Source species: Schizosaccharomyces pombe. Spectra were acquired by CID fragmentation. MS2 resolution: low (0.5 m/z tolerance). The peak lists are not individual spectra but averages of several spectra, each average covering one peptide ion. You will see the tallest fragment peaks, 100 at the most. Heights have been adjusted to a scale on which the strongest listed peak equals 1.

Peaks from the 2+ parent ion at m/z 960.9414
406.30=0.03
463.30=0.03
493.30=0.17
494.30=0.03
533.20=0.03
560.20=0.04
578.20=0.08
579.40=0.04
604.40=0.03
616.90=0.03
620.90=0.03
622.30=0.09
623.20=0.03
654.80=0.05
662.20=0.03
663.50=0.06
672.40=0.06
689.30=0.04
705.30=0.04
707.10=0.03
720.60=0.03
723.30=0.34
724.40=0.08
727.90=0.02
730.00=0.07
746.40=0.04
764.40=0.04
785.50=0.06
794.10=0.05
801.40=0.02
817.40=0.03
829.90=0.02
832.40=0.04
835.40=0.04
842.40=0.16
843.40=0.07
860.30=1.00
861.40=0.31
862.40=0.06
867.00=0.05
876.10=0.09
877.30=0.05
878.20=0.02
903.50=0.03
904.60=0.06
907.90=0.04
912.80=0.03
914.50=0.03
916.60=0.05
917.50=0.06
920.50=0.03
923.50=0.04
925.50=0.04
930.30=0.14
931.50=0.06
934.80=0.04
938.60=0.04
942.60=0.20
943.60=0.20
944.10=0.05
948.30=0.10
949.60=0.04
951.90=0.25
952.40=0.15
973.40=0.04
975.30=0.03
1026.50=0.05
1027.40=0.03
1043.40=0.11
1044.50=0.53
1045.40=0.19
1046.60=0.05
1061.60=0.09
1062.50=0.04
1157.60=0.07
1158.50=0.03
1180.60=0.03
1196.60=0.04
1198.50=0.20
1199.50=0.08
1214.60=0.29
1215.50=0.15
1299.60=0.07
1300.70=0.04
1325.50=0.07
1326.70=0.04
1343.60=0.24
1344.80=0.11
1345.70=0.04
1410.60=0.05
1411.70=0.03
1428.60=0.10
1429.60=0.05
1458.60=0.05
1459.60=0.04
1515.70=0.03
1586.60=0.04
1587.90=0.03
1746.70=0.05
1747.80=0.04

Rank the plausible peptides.
IGYEDEGLAIHTESAC(cam)R
Assignment confidence: 99%
Could also be: n/a

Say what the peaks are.
m/z 406.30: y(3)
m/z 493.30: y(4)
m/z 622.30: y(5)
m/z 723.30: y(6)
m/z 860.30: y(7)
m/z 973.40: y(8)
m/z 1044.50: y(9)
m/z 1157.60: y(10)
m/z 1214.60: y(11)
m/z 1343.60: y(12)
m/z 1458.60: y(13)
m/z 876.10: y(15)^2
m/z 463.30: b(4)
m/z 578.20: b(5)
m/z 764.40: b(7)
m/z 948.30: b(9)
m/z 1061.60: b(10)
m/z 1198.50: b(11)
m/z 1299.60: b(12)
m/z 1428.60: b(13)
m/z 1515.70: b(14)
m/z 1586.60: b(15)
m/z 1746.70: b(16)
m/z 705.30: y(6)-18
m/z 842.40: y(7)-18
m/z 1026.50: y(9)-18
m/z 1196.60: y(11)-18
m/z 560.20: b(5)-18
m/z 689.30: b(6)-18
m/z 746.40: b(7)-18
m/z 930.30: b(9)-18
m/z 1043.40: b(10)-18
m/z 1180.60: b(11)-18
m/z 1410.60: b(13)-18
m/z 951.90: prec-18^2
m/z 494.30: y(4)+i
m/z 623.20: y(5)+i
m/z 724.40: y(6)+i
m/z 861.40: y(7)+i
m/z 1045.40: y(9)+i
m/z 1062.50: b(10)+i
m/z 1158.50: y(10)+i
m/z 1199.50: b(11)+i
m/z 1215.50: y(11)+i
m/z 1300.70: b(12)+i
m/z 1411.70: b(13)-18+i
m/z 1429.60: b(13)+i
m/z 1459.60: y(13)+i
m/z 1747.80: b(16)+i

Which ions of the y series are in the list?
y3, y4, y5, y6, y7, y8, y9, y10, y11, y12, y13 and y15.

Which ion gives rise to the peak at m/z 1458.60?
m/z 1458.60 = y(13); the last 13 residues (DEGLAIHTESACR), charge 1+.

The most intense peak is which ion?
You are looking at y(7) at m/z 860.30, which corresponds to the last 7 residues (HTESACR), charge 1+.

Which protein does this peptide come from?
Switch-activating protein 1 (sap1, P40847), residues 66 to 82.